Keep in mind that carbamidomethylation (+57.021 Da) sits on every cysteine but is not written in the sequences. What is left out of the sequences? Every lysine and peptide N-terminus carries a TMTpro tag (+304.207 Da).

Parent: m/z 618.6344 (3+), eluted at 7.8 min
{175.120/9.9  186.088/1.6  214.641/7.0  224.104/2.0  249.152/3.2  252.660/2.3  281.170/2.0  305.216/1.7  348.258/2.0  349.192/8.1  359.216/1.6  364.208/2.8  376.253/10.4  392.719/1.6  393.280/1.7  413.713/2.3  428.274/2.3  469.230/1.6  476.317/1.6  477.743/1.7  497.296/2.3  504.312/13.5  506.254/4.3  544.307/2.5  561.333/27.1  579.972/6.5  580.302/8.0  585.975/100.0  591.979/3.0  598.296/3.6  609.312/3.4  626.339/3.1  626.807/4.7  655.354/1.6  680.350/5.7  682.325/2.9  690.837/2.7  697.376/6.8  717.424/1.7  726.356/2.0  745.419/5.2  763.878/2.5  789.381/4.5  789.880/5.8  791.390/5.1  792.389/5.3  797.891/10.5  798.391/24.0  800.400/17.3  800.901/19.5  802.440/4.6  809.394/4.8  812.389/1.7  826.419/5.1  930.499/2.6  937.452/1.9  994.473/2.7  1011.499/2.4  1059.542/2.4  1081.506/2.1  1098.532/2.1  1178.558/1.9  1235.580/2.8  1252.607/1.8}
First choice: AQGPSGQEAES(+79.97)PRR - 0.99
Modifications: phosphorylation on S11
Explained intensity: 61%
Bonds covered: 9 of 13
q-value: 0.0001
From protein: Protein bassoon (Bsn, O88737)
Location: 111-124
Species: Mus musculus
Neutral mass: 1852.881 Da
Order not shown by the fragments: P4-S5, A9-S11, P12-R13
Peak identities:
{175.120/9.9 [y(1)]  186.088/1.6 [internal QG]  214.641/7.0 [y(3)^2]  224.104/2.0 [unknown]  249.152/3.2 [y(4)-H3PO4^2]  252.660/2.3 [unknown]  281.170/2.0 [unknown]  305.216/1.7 [whole tag]  348.258/2.0 [a(1)]  349.192/8.1 [y(6)-H3PO4^2]  359.216/1.6 [unknown]  364.208/2.8 [unknown]  376.253/10.4 [b(1)]  392.719/1.6 [unknown]  393.280/1.7 [unknown]  413.713/2.3 [y(7)-H3PO4^2]  428.274/2.3 [y(3)]  469.230/1.6 [unknown]  476.317/1.6 [a(2)]  477.743/1.7 [y(8)-H3PO4^2]  497.296/2.3 [y(4)-H3PO4]  504.312/13.5 [b(2)]  506.254/4.3 [y(9)-H3PO4^2]  544.307/2.5 [b(3)-NH3]  561.333/27.1 [b(3)]  579.972/6.5 [unknown]  580.302/8.0 [unknown]  585.975/100.0 [prec-H3PO4^3]  591.979/3.0 [unknown]  598.296/3.6 [y(11)-H3PO4^2]  609.312/3.4 [unknown]  626.339/3.1 [y(5)-H3PO4]  626.807/4.7 [y(12)-H3PO4^2]  655.354/1.6 [unknown]  680.350/5.7 [unknown]  682.325/2.9 [unknown]  690.837/2.7 [y(13)-H3PO4^2]  697.376/6.8 [y(6)-H3PO4]  717.424/1.7 [a(5)]  726.356/2.0 [unknown]  745.419/5.2 [b(5)]  763.878/2.5 [unknown]  789.381/4.5 [unknown]  789.880/5.8 [unknown]  791.390/5.1 [unknown]  792.389/5.3 [unknown]  797.891/10.5 [unknown]  798.391/24.0 [unknown]  800.400/17.3 [unknown]  800.901/19.5 [unknown]  802.440/4.6 [b(6)]  809.394/4.8 [unknown]  812.389/1.7 [unknown]  826.419/5.1 [y(7)-H3PO4]  930.499/2.6 [b(7)]  937.452/1.9 [unknown]  994.473/2.7 [unknown]  1011.499/2.4 [y(9)-H3PO4]  1059.542/2.4 [b(8)]  1081.506/2.1 [unknown]  1098.532/2.1 [y(10)-H3PO4]  1178.558/1.9 [unknown]  1235.580/2.8 [unknown]  1252.607/1.8 [y(12)-H3PO4]}

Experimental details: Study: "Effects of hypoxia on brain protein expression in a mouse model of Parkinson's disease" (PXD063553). The sample under study is from Mus musculus. Sample details: strain: C57BL/6J; material: substantia nigra; extract: phosphopeptide enrichment (Fe-NTA); method: TMTpro multiplex, Orbitrap LC-MS/MS; mixed conditions: alpha-synuclein monomer or preformed fibril injection, normoxia (21% oxygen) or hypoxia (11% oxygen). Proteins were proteolysed with trypsin. Fragmentation type: HCD.